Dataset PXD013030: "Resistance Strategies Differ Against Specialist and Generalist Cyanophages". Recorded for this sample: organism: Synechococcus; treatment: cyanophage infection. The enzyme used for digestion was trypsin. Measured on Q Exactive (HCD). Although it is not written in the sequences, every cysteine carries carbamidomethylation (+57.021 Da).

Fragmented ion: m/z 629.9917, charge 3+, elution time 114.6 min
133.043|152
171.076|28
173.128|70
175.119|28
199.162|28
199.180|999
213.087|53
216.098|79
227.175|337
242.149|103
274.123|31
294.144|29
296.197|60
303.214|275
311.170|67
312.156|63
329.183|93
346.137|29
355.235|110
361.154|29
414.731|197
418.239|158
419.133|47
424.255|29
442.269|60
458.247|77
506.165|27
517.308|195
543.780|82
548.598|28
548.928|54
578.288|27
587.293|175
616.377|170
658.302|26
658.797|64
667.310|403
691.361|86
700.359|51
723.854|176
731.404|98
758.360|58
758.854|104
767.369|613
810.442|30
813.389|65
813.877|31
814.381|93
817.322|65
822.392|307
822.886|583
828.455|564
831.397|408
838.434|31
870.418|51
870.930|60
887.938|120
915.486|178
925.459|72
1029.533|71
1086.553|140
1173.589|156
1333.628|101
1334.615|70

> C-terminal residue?
Lysine, K.

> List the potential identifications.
{"LLQSLCSGNSPDVVDRK": "99%"}

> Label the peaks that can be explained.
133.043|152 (imm(C(cam)))
171.076|28 (n/a)
173.128|70 (n/a)
175.119|28 (n/a)
199.162|28 (n/a)
199.180|999 (a(2))
213.087|53 (PD internal)
216.098|79 (QS internal)
227.175|337 (b(2))
242.149|103 (LQ internal)
274.123|31 (LC internal)
294.144|29 (n/a)
296.197|60 (n/a)
303.214|275 (y(2))
311.170|67 (LQS-H2O internal)
312.156|63 (PDV internal)
329.183|93 (LQS internal)
346.137|29 (SGNS internal)
355.235|110 (b(3))
361.154|29 (SLC internal)
414.731|197 (y(7)^2+)
418.239|158 (y(3))
419.133|47 (CSGN internal)
424.255|29 (b(4)-H2O)
442.269|60 (b(4))
458.247|77 (y(8)^2+)
506.165|27 (n/a)
517.308|195 (y(4))
543.780|82 (y(10)^2+)
548.598|28 (n/a)
548.928|54 (n/a)
578.288|27 (y(11)-H2O^2+)
587.293|175 (y(11)^2+)
616.377|170 (y(5))
658.302|26 (y(12)-H2O^2+)
658.797|64 (y(12)-NH3^2+)
667.310|403 (y(12)^2+)
691.361|86 (n/a)
700.359|51 (n/a)
723.854|176 (y(13)^2+)
731.404|98 (y(6))
758.360|58 (y(14)-H2O^2+)
758.854|104 (y(14)-NH3^2+)
767.369|613 (y(14)^2+)
810.442|30 (y(7)-H2O)
813.389|65 (n/a)
813.877|31 (n/a)
814.381|93 (n/a)
817.322|65 (n/a)
822.392|307 (y(15)-H2O^2+)
822.886|583 (y(15)-NH3^2+)
828.455|564 (y(7))
831.397|408 (y(15)^2+)
838.434|31 (n/a)
870.418|51 (n/a)
870.930|60 (n/a)
887.938|120 (y(16)^2+)
915.486|178 (y(8))
925.459|72 (n/a)
1029.533|71 (y(9))
1086.553|140 (y(10))
1173.589|156 (y(11))
1333.628|101 (n/a)
1334.615|70 (n/a)

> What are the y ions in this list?
y2, y3, y4, y5, y6, y7, y8, y9, y10, y11, y12, y13, y14, y15 and y16.